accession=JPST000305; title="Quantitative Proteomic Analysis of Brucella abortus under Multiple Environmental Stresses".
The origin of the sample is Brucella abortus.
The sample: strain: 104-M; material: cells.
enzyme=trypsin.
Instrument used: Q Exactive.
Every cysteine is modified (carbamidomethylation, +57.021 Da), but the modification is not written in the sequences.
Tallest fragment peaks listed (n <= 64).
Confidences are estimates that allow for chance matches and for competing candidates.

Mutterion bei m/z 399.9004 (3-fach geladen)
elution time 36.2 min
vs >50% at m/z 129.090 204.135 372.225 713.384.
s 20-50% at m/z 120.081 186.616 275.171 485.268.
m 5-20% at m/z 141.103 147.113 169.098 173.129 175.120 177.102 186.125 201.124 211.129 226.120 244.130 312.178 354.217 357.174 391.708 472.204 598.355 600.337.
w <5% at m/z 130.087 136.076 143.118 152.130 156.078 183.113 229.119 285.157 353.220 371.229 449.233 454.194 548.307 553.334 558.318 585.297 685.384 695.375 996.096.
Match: KLEGGLDLPAGK (0.99)
Mods: none | Chemical formula: C53H92N14O17 | Precursor mass error: +2.4 ppm | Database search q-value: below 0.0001 | From protein: YncI copper-binding domain-containing protein (BruAb1_0054, Q57FW2) | Organism: Brucella abortus | Order not shown by the fragments: K1-E3
Ion assignments:
y(1) 147.113
y(2) 204.135
y(3) 275.171
y(4) 372.225
y(4)++ 186.616
y(6) 600.337
b(3) 371.229
b(5) 485.268
b(6) 598.355
b(7) 713.384
y(1)-NH3 130.087
y(2)-H2O 186.125
y(4)-H2O 354.217
b(3)-H2O 353.220
b(7)-H2O 695.375
a(7) 685.384
internal PA-CO 141.103
internal PA 169.098
internal LD-CO 201.124
internal PAG 226.120
internal LD 229.119